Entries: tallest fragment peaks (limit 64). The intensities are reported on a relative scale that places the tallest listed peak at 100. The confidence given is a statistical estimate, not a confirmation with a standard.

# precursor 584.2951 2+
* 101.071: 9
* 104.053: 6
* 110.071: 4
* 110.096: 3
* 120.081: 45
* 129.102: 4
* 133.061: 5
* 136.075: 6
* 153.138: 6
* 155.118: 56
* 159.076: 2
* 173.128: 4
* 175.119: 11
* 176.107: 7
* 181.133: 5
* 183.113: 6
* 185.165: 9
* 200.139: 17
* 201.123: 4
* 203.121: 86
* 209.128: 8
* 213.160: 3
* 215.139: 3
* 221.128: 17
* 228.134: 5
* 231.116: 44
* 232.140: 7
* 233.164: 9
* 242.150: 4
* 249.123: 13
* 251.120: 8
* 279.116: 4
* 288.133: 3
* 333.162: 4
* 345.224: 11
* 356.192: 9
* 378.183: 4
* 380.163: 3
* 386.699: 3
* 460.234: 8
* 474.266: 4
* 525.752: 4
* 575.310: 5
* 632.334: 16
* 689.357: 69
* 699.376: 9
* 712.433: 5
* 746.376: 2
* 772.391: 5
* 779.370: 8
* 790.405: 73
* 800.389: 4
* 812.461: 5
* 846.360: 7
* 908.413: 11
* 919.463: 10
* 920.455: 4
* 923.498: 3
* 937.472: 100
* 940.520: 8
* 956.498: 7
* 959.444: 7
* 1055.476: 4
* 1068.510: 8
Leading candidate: VMFTGGTEIGR
Est. probability: 99%
Molecular formula: C50H82N14O16S
Calculated mass: 1166.5754 Da
Backbone bonds with an ion: 10 of 10
Protein's organism: Mycobacterium tuberculosis
Ion assignments: immonium M (104.053), immonium F (120.081), internal TG (159.076), y1 (175.119), a2 (203.121), internal FT-CO (221.128), b2 (231.116), y2 (232.140), internal FT (249.123), internal MF-CO (251.120), internal MF (279.116), y3 (345.224), b3 (378.183), internal MFT (380.163), y8-H2O++ (386.699), y9-H2O++ (460.234), y4 (474.266), y10-H2O++ (525.752), y5 (575.310), y6 (632.334), y7 (689.357), y8-H2O (772.391), y8 (790.405), y9-H2O (919.463), y9 (937.472), y10 (1068.510)

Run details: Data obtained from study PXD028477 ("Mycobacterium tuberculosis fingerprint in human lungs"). The study's record names Homo sapiens and Mycobacterium tuberculosis H37Rv. Recorded for this sample: material: exhaled breath condensate; extract: total protein, trypsin digest. Proteins were cut into peptides with trypsin. The data come from Q Exactive HF-X.